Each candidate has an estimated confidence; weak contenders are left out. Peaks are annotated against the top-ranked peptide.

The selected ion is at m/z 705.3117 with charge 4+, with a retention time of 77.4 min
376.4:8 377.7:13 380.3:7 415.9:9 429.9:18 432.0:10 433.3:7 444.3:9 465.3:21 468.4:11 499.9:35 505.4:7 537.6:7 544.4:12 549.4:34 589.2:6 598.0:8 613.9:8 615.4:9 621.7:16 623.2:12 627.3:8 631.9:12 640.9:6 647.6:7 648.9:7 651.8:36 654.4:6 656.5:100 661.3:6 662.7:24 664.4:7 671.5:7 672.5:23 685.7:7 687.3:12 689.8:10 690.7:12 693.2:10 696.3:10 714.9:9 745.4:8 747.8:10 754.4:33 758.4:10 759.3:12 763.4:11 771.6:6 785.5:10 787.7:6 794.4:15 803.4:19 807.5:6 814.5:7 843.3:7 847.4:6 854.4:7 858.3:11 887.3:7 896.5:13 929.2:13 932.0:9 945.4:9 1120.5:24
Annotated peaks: -
Top hit: no confident match
Observed mass: 2817.218 Da

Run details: This one is from Homo sapiens. The protein sample was treated with trypsin for digestion. Mass spectrometer Orbitrap Fusion Lumos, fragmentation CID. Low-resolution MS/MS; allow 0.5 m/z on fragment masses.